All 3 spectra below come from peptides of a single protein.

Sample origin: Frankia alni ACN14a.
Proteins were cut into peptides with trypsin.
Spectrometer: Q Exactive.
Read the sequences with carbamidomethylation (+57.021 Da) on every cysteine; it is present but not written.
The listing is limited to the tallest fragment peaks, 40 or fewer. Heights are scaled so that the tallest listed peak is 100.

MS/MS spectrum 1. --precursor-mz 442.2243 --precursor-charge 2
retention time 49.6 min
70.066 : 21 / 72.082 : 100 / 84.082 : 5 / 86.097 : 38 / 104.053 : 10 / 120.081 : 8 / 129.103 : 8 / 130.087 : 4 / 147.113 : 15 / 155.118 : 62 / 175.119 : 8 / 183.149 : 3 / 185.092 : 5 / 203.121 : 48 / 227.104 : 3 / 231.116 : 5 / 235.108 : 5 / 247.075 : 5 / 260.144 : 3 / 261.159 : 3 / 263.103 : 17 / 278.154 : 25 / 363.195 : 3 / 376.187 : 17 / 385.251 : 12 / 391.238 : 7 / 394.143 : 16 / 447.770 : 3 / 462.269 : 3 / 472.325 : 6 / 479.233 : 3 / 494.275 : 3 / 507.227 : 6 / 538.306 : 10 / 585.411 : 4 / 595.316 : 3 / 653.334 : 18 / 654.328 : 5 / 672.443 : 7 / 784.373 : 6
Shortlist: {"VMDFLMK": "near certain"}
Fragment matches:
72.082,Imm-V
203.121,a2
86.097,Imm-L/I
278.154,y2
653.334,y5
263.103,int DF
376.187,int DFL
394.143,int MDF
147.113,y1
104.053,Imm-M
538.306,y4
120.081,Imm-F
129.103,y1-H2O
391.238,y3
784.373,y6
507.227,int MDFL
247.075,int MD
231.116,b2
84.082,Imm-K-NH3
235.108,int DF-CO
130.087,y1-NH3
260.144,y2-H2O
261.159,int FL

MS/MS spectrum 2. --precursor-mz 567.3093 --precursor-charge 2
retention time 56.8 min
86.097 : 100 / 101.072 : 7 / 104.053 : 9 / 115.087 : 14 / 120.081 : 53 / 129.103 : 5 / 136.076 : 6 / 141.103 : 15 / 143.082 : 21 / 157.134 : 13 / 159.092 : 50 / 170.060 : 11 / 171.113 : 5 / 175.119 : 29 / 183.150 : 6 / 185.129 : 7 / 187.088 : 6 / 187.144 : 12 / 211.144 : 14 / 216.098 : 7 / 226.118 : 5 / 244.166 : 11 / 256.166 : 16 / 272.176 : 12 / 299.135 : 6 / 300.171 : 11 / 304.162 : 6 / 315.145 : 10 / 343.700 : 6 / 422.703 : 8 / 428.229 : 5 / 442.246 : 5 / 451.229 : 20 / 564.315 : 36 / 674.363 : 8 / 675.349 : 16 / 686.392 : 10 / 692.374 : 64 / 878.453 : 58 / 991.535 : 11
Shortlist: {"AALWQIFER": "near certain"}
Fragment matches:
86.097,Imm-L/I
692.374,y5
878.453,y6
120.081,Imm-F
159.092,Imm-W
564.315,y4
175.119,y1
143.082,b2
451.229,y3
256.166,b3
675.349,y5-NH3
115.087,a2
157.134,int AL-CO
272.176,int LW-CO
300.171,int LW
991.535,y7
315.145,int WQ
674.363,y5-H2O
185.129,int AL
101.072,Imm-Q
304.162,y2
442.246,b4
428.229,int LWQ

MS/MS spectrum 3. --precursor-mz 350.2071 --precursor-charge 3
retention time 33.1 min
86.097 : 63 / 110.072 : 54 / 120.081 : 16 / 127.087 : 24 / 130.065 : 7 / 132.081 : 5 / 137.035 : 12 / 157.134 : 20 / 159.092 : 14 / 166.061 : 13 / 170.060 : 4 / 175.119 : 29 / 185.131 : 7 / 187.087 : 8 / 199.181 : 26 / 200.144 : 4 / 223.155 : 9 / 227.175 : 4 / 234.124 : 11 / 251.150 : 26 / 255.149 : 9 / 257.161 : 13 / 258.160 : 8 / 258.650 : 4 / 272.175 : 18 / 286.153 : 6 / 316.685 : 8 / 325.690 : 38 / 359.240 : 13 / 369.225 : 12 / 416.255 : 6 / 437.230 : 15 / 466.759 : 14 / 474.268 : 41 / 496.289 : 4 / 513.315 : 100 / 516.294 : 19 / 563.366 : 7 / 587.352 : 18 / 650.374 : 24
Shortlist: {"VWLHPLQR": "near certain"}
Fragment matches:
513.315,y4
86.097,Imm-L/I
110.072,Imm-H
325.690,y5^2
175.119,y1
251.150,int LH
650.374,y5
437.230,int WLH
466.759,y7-NH3^2
159.092,Imm-W
257.161,y4^2
223.155,int LH-CO
258.160,a2
286.153,b2
496.289,y4-NH3

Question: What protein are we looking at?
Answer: DNA 3'-5' helicase (FRAAL6329, Q0RC75).

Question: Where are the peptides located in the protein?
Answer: VMDFLMK (26-32), VWLHPLQR (245-252), AALWQIFER (423-431).

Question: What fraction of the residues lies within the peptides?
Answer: They cover 3% of the protein, 24 of its 719 residues.